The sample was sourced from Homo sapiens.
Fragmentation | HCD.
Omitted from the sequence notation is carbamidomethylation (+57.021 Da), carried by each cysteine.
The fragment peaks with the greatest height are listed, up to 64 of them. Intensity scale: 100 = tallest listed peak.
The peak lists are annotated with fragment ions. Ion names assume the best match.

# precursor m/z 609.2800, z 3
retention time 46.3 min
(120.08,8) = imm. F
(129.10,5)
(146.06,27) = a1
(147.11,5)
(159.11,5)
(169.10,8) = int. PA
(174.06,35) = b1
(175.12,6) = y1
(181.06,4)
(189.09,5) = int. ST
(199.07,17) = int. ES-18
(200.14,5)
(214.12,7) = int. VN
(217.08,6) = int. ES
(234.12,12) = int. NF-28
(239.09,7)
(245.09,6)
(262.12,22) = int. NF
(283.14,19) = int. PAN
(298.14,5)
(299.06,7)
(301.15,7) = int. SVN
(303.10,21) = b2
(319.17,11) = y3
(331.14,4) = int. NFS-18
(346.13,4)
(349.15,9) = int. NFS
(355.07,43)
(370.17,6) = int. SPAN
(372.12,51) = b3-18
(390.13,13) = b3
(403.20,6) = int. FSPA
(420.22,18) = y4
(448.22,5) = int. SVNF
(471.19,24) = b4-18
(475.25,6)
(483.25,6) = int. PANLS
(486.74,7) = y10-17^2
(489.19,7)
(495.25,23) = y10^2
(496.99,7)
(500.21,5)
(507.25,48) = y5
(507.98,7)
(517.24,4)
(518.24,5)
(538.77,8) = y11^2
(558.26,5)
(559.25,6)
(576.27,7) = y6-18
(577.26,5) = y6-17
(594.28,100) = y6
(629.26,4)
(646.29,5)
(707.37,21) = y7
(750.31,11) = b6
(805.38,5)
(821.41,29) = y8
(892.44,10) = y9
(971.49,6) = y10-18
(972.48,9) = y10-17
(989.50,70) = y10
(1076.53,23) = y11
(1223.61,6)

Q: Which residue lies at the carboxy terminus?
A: R = arginine.

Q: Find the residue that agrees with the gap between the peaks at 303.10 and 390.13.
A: Spacing 87.03 -> serine (S), residue mass 87.03.

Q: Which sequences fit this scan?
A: (ac)-MESVNFSPANLSSTGSR
Confidence in the match: 0.90

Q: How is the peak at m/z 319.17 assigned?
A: That peak, m/z 319.17, is y3: the last 3 residues (GSR), charge 1+.